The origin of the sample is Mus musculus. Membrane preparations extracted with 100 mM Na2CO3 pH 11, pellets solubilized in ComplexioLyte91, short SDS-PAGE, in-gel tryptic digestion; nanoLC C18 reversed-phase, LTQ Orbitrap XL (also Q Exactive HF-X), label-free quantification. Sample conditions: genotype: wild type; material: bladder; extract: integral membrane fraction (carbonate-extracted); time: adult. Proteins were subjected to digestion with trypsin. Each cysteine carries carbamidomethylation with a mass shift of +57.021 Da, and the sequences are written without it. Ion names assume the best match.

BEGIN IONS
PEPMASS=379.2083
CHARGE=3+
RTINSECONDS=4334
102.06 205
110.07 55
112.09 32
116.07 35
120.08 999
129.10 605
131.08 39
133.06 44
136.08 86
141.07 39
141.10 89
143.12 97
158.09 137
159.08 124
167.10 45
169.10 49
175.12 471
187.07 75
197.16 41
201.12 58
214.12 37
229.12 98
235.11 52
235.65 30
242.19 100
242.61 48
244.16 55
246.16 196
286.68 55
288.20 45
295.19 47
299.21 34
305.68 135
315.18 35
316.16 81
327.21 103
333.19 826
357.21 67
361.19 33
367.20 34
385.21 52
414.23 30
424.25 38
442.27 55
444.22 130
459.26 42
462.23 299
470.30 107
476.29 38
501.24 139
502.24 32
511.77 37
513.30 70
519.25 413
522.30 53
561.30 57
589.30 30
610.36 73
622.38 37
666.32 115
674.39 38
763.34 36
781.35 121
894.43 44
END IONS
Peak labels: 175.12 -> y1, 246.16 -> y2, 333.19 -> y3, 167.10 -> y3++, 462.23 -> y4, 519.25 -> y5, 666.32 -> y6, 781.35 -> y7, 894.43 -> y8, 511.77 -> y9++, 242.19 -> b2, 470.30 -> b4, 235.65 -> b4++, 674.39 -> b6, 158.09 -> y1-NH3, 315.18 -> y3-H2O, 316.16 -> y3-NH3, 444.22 -> y4-H2O, 501.24 -> y5-H2O, 763.34 -> y7-H2O, 131.08 -> internal-SA-CO, 141.07 -> internal-SA-H2O, 159.08 -> internal-SA, 187.07 -> internal-GE, 201.12 -> internal-ID-CO, 229.12 -> internal-ID, 357.21 -> internal-KID, 102.06 -> immonium E, 112.09 -> immonium R-NH3, 120.08 -> immonium F
Proposed sequence: LKIDFGESAR (confidence 0.99)
Share of listed intensity explained: 68%
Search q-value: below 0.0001
Protein: Guanine nucleotide-binding protein G(i) subunit alpha-3 (Gnai3, Q9DC51)
Residues: 91-100
Taxon: Mus musculus
Precursor neutral mass: 1134.603 Da
Residues whose order the peaks leave open: none